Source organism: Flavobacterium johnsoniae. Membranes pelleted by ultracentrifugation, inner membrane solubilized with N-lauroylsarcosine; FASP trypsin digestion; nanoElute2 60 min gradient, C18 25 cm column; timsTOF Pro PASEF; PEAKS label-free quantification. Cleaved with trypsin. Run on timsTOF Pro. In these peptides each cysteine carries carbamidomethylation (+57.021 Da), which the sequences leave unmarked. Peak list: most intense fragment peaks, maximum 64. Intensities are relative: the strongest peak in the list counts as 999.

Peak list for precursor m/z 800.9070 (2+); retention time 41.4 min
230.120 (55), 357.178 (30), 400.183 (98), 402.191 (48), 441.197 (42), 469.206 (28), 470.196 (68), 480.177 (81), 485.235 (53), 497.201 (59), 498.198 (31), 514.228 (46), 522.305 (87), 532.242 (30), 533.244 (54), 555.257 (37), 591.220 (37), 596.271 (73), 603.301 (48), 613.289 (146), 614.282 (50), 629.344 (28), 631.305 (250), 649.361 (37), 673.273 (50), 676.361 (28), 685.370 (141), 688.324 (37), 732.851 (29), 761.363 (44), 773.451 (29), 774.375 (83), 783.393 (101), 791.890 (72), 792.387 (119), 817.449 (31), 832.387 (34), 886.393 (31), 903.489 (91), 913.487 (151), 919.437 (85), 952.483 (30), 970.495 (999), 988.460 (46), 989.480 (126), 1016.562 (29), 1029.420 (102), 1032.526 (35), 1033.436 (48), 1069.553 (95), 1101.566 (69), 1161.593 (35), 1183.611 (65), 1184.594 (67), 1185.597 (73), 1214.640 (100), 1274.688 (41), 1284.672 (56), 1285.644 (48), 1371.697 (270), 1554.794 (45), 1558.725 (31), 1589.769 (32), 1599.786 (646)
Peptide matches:
- TQSTNVGIDYSLFR - near certain
Formula: C70H109N19O24
Error: +6.3 ppm
Cleavages seen: 8 of 13
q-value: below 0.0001
Organism: Flavobacterium johnsoniae
Measured neutral mass: 1599.799 Da
Residues the ladder does not order: T1-Q2, I8-D9, S11-R14
Fragment assignments:
230.120 55 unknown
357.178 30 unknown
400.183 98 b4-H2O
402.191 48 unknown
441.197 42 unknown
469.206 28 unknown
470.196 68 unknown
480.177 81 unknown
485.235 53 unknown
497.201 59 unknown
498.198 31 unknown
514.228 46 b5-H2O
522.305 87 y4
532.242 30 b5
533.244 54 unknown
555.257 37 unknown
591.220 37 unknown
596.271 73 unknown
603.301 48 unknown
613.289 146 b6-H2O
614.282 50 b6-NH3
629.344 28 unknown
631.305 250 b6
649.361 37 unknown
673.273 50 unknown
676.361 28 unknown
685.370 141 y5
688.324 37 b7
732.851 29 unknown
761.363 44 unknown
773.451 29 unknown
774.375 83 unknown
783.393 101 b8-H2O
791.890 72 precursor-H2O^2+
792.387 119 precursor-NH3^2+
817.449 31 unknown
832.387 34 unknown
886.393 31 unknown
903.489 91 unknown
913.487 151 y7
919.437 85 unknown
952.483 30 y8-H2O
970.495 999 y8
988.460 46 unknown
989.480 126 unknown
1016.562 29 unknown
1029.420 102 unknown
1032.526 35 unknown
1033.436 48 unknown
1069.553 95 y9
1101.566 69 unknown
1161.593 35 unknown
1183.611 65 y10
1184.594 67 unknown
1185.597 73 unknown
1214.640 100 unknown
1274.688 41 unknown
1284.672 56 y11
1285.644 48 unknown
1371.697 270 y12
1554.794 45 unknown
1558.725 31 unknown
1589.769 32 unknown
1599.786 646 unknown